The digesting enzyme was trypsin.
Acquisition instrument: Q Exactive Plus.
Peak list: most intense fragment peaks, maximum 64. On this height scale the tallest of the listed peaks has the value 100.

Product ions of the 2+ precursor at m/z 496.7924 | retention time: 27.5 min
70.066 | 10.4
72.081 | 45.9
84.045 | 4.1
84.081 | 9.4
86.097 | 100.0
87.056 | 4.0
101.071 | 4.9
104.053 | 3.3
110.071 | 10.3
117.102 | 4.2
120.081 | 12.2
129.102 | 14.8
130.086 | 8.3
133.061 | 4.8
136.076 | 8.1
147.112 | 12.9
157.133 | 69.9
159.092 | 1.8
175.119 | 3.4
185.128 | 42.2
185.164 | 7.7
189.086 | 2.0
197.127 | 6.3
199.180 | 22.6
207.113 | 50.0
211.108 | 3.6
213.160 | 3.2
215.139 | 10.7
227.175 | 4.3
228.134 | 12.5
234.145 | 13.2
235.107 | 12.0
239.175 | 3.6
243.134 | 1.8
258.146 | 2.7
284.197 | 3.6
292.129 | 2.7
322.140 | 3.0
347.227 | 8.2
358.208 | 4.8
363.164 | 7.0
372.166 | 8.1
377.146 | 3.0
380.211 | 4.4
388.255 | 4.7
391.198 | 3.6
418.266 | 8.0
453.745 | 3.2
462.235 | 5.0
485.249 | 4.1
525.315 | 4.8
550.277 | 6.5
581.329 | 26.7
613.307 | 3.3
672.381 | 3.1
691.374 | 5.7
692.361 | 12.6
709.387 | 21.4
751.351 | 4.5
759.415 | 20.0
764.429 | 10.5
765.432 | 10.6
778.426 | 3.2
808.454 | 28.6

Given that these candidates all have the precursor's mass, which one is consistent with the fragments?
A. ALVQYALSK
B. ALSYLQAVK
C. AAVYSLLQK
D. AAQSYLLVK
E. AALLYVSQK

Answer: A, ALVQYALSK. Per candidate, the matched b and y ions number 9 for A, 3 for B, 2 for C, 1 for D and 1 for E.

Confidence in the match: 99%
Marked peaks: {"147.112": "y1", "234.145": "y2", "347.227": "y3", "418.266": "y4", "581.329": "y5", "709.387": "y6", "808.454": "y7", "185.128": "b2", "284.197": "b3", "129.102": "y1-H2O", "130.086": "y1-NH3", "691.374": "y6-H2O", "692.361": "y6-NH3", "157.133": "a2", "185.164": "internal LV-CO", "207.113": "internal YA-CO", "213.160": "internal LV", "228.134": "internal VQ", "235.107": "internal YA", "292.129": "internal QY", "363.164": "internal QYA", "391.198": "internal VQY", "462.235": "internal VQYA", "72.081": "immonium V", "84.045": "immonium Q-NH3", "84.081": "immonium K-NH3", "86.097": "immonium L/I", "101.071": "immonium Q", "136.076": "immonium Y"}